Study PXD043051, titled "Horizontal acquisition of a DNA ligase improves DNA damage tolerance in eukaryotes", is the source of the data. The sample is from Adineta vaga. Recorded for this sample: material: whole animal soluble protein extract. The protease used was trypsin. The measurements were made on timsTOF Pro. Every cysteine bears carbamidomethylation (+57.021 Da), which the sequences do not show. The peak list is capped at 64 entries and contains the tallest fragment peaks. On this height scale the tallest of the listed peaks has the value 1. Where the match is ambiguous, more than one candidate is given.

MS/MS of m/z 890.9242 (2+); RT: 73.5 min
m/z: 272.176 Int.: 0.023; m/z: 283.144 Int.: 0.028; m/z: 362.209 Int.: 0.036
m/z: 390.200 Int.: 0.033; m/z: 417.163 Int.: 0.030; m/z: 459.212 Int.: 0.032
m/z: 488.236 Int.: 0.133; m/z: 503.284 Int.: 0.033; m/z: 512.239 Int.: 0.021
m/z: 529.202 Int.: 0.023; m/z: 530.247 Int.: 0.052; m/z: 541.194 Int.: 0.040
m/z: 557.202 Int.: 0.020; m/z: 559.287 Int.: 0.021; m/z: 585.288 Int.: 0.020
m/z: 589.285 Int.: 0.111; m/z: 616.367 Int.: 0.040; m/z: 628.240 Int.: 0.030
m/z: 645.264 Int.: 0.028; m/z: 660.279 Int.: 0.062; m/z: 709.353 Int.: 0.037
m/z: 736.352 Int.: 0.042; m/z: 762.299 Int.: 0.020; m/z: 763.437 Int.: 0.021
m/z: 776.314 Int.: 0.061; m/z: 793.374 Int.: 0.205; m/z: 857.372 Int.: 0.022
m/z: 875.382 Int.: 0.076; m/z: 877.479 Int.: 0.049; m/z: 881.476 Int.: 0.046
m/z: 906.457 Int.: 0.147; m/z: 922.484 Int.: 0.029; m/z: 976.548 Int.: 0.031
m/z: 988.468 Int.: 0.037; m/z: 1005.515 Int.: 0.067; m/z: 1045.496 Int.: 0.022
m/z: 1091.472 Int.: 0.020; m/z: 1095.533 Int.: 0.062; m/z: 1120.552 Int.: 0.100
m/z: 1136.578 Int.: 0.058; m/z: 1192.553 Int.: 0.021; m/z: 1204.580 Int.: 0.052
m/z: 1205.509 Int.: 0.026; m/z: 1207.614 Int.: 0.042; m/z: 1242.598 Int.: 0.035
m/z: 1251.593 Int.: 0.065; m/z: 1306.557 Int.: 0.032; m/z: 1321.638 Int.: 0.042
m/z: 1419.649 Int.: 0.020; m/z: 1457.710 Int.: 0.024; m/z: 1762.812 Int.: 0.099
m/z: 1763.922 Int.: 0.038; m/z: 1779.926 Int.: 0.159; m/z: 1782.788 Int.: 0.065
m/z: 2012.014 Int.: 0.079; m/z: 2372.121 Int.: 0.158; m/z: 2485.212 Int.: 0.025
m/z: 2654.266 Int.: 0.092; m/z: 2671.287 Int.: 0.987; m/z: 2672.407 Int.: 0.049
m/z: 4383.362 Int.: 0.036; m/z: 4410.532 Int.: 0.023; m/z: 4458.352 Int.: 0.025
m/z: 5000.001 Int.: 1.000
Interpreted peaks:
875.382: y6
1091.472: y8 +SE
1205.509: y9 +N
1306.557: y10 +T
1419.649: y11 +L
362.209: b3 +TFL
906.457: b8
857.372: y6-H2O
645.264: y10-NH3++
Rank 1: TFLLTNSEYWYTDK (confidence 0.90)
Modifications: none | Calculated mass: 1779.8356 Da | Error: -1.0 ppm | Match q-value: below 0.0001 | Measured neutral mass: 1779.834 Da | Order taken from the database: T1-L3, S7-E8, Y9-K14